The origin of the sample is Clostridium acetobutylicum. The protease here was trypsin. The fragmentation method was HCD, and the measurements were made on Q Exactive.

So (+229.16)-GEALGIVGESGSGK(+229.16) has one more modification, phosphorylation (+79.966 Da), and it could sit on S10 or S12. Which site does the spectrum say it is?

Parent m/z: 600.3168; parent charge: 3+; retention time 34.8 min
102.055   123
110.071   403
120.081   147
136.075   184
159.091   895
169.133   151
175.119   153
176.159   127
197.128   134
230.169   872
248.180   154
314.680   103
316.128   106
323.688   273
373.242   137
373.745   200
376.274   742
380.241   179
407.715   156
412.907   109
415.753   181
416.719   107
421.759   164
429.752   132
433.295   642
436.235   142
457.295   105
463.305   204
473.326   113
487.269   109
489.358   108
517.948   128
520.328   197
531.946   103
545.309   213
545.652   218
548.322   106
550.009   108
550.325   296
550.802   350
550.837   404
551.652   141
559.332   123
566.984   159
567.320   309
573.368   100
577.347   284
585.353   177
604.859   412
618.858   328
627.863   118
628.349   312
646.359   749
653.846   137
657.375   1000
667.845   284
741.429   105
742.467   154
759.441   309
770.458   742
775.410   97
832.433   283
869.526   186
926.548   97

S10 accounts for y3 at 520.328 and y4 at 577.347, which S12 cannot do. The site is S10: (+229.16)-GEALGIVGES(+79.97)GSGK(+229.16).

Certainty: almost certain
Labelled peaks:
102.055: immonium E
230.169: tag ion
323.688: y5-H3PO4²⁺
376.274: y1
416.719: y7-H3PO4²⁺
433.295: y2
487.269: b3
520.328: y3
577.347: y4
657.375: b5
742.467: a6
770.458: b6
775.410: y6-H3PO4
832.433: y7-H3PO4
869.526: b7
926.548: b8